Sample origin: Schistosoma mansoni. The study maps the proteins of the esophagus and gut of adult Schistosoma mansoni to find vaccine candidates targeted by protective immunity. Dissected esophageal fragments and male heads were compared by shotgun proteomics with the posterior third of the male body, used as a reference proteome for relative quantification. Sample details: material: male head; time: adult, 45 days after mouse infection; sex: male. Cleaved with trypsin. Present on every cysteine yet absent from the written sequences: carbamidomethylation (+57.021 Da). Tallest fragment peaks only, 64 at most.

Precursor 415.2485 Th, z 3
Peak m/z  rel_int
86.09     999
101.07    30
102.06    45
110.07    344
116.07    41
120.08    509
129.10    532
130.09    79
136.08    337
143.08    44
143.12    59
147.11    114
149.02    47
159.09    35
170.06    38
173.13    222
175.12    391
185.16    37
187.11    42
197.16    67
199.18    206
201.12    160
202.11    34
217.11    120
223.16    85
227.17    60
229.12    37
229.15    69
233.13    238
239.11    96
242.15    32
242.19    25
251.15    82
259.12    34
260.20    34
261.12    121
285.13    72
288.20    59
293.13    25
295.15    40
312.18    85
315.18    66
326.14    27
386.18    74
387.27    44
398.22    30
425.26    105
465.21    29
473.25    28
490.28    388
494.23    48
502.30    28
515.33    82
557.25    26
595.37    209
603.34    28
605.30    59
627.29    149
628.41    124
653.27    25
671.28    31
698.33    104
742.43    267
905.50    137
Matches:
  KIPYFGLLHR	confident, 99%
Chemical formula: C61H94N16O12
Theoretical neutral mass: 1242.7237 Da
Precursor error: -0.0 ppm
Share of listed intensity explained: 32%
Cleavages seen: 7 of 9
Species: Schistosoma mansoni
Order taken from the database: K1-I2, G6-L7
What each peak is: 110.07 imm H, 120.08 imm F, 136.08 imm Y, 175.12 y1, 242.19 b2, 295.15 y2-NH3, 312.18 y2, 425.26 y3, 465.21 PYFG internal, 502.30 b4, 595.37 y5, 742.43 y6, 905.50 y7